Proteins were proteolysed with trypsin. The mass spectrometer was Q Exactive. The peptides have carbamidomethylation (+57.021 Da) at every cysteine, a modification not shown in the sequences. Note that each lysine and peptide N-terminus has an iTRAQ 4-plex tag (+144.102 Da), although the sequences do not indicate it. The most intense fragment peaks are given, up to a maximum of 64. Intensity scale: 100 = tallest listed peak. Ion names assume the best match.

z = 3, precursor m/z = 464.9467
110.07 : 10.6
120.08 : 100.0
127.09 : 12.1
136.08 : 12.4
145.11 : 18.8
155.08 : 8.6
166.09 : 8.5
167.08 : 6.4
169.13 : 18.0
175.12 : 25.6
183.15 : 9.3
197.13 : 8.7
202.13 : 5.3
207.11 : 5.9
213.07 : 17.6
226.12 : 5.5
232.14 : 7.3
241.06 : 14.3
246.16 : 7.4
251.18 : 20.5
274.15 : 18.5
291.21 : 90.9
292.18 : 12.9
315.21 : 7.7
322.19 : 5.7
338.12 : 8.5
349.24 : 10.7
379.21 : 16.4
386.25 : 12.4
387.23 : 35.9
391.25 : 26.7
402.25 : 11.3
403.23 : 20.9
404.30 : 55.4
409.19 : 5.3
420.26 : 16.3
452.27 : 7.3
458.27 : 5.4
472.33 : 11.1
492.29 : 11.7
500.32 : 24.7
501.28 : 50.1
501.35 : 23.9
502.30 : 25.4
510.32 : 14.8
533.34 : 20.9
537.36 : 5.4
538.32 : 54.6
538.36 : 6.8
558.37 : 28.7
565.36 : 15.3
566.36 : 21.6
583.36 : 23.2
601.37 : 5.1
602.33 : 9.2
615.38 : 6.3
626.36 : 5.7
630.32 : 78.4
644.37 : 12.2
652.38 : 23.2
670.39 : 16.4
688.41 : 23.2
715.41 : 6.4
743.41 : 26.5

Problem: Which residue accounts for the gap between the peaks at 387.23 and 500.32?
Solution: A difference of 113.09 is observed; it matches leucine or isoleucine (L/I), residue mass 113.08.

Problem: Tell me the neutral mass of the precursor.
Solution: M = (m/z − 1.00728) × 3 = 1391.818 Da.

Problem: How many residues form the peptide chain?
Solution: Residue count: 10.

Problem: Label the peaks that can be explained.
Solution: 291.21 y1 | 404.30 y2 | 501.35 y3 | 251.18 y3(2+) | 558.37 y4 | 274.15 b1 | 387.23 b2 | 500.32 b3 | 601.37 b4 | 583.36 b4-H2O | 670.39 b5-H2O | 246.16 a1 | 472.33 a3 | 120.08 imm. F | 145.11 intact tag

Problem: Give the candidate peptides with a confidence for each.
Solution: ELLTSFGPLK - 99%

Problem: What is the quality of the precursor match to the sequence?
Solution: Theoretical m/z 464.9495; mass error -6.1 ppm.